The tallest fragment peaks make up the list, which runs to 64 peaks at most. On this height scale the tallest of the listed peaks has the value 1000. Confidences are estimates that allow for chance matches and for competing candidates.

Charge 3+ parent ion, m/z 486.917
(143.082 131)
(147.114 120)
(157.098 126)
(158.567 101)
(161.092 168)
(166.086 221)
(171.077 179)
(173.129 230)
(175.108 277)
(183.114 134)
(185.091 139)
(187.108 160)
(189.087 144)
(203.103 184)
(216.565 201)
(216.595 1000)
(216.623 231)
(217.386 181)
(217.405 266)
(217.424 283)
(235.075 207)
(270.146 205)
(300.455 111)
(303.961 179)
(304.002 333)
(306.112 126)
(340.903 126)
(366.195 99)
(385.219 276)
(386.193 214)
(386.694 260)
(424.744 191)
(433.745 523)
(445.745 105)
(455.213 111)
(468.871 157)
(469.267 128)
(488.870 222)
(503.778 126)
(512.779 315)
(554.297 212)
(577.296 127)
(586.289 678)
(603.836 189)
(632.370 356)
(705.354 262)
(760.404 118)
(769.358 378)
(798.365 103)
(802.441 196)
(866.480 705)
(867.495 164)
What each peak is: y6 at 632.370, y7++ at 385.219, y8 at 866.480, y8++ at 433.745, y9++ at 469.267, y10++ at 512.779, y11++ at 586.289, b2 at 189.087, y8-H2O++ at 424.744, y10-H2O++ at 503.778, y11-CH4SO++ at 554.297, y11-H2O++ at 577.296, b2-H2O at 171.077, b3-H2O at 270.146, a2 at 161.092, int(M[+15.9949]SA) at 306.112
Leading candidate: STVM[+15.9949]SAPHSSLAVR 0.99
Monoisotopic mass: 1457.7297 Da
Intensity explained: 37%
Bonds covered: 7 of 13
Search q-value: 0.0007
Order not shown by the fragments: S1-T2, S9-R14

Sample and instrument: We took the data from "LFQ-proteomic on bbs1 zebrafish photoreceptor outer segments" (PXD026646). Sample organism: Danio rerio. Conditions of this sample: material: photoreceptor outer segments (retina); genotype: wild type sibling; time: adult, 5 months; extract: sucrose gradient enriched outer segments. Proteolytic enzyme: trypsin. Data were collected with HCD fragmentation on Q Exactive HF.